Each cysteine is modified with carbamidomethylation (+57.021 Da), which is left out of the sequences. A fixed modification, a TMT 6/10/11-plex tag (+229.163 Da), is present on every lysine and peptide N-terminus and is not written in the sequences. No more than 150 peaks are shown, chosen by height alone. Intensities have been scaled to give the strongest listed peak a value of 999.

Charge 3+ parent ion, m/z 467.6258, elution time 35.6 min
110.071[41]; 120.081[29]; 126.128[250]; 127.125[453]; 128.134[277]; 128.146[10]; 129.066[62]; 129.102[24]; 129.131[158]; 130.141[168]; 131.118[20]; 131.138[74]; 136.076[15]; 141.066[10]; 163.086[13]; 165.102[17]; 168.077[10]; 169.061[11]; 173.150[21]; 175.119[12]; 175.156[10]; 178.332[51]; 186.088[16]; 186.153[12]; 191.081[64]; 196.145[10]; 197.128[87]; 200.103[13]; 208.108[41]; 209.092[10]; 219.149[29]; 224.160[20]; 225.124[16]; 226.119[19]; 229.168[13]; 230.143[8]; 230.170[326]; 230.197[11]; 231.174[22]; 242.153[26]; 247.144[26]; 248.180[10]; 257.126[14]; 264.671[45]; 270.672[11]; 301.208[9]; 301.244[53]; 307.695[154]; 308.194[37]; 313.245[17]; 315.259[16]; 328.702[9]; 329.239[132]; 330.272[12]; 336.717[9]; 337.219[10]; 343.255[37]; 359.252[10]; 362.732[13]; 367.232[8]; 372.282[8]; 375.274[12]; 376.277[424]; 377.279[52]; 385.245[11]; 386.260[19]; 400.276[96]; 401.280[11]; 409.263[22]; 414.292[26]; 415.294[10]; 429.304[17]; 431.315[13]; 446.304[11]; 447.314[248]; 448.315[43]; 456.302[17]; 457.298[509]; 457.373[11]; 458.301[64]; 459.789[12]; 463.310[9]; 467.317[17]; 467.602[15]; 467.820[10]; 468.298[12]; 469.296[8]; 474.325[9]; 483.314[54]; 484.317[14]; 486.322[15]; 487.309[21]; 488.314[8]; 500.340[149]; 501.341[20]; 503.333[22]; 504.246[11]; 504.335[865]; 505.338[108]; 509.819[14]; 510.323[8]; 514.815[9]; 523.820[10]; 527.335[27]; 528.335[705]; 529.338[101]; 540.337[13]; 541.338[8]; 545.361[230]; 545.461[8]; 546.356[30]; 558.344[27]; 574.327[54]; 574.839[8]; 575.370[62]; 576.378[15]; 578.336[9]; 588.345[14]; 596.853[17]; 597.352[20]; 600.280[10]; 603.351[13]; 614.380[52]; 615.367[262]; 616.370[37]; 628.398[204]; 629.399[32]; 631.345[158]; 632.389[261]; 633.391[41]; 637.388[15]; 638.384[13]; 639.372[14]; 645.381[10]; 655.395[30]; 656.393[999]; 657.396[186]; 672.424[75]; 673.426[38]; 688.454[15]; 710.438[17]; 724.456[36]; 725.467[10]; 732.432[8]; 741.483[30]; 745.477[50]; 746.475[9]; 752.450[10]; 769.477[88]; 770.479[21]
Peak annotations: 126.128 = reporter, 127.125 = reporter, 128.134 = reporter, 129.066 = int. AG, 129.131 = reporter, 130.141 = reporter, 131.138 = reporter, 186.088 = int. QG, 200.103 = int. AQ, 224.160 = y_2(2+), 230.170 = whole tag, 231.174 = whole tag 13C, 257.126 = int. GAQ, 301.244 = a_1, 329.239 = b_1, 359.252 = y_1-17, 372.282 = a_2, 376.277 = y_1, 377.279 = y_1 13C, 400.276 = b_2, 401.280 = b_2 13C, 429.304 = a_3, 447.314 = y_2, 448.315 = y_2 13C, 457.298 = b_3, 458.301 = b_3 13C, 486.322 = y_3-18, 487.309 = y_3-17, 488.314 = y_3-17 13C, 500.340 = a_4, 501.341 = a_4 13C, 504.335 = y_3, 505.338 = y_3 13C, 528.335 = b_4, 529.338 = b_4 13C, 614.380 = y_4-18, 615.367 = y_4-17, 616.370 = y_4-17 13C, 628.398 = a_5, 629.399 = a_5 13C, 632.389 = y_4, 633.391 = y_4 13C, 638.384 = b_5-18, 639.372 = b_5-17, 656.393 = b_5, 657.396 = b_5 13C, 741.483 = a_6, 745.477 = y_5, 746.475 = y_5 13C, 752.450 = b_6-17, 769.477 = b_6, 770.479 = b_6 13C
Possible identities: {"VAGAQIQGAK": "very strong, 99%"}
Monoisotopic mass: 1399.8553 Da | Error: +0.2 ppm | Intensity explained: 76% | Cleavages seen: 9 of 9 | Protein: NAD(P) transhydrogenase, mitochondrial (NNT, Q13423) | Location: 108-117 | Measured neutral mass: 1399.856 Da | Residues the ladder does not order: none
Another precursor seems to contribute: IACGPPQAK, charge 3, m/z 467.28; its peaks: 414.292 = b_2, 574.327 = b_3, 575.370 = y_3, 631.345 = b_4, 672.424 = y_4

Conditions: The specimen is from Homo sapiens. Conditions of this sample: material: cultured cells. The digestion used trypsin. Spectra were recorded on Orbitrap Fusion Lumos using HCD fragmentation.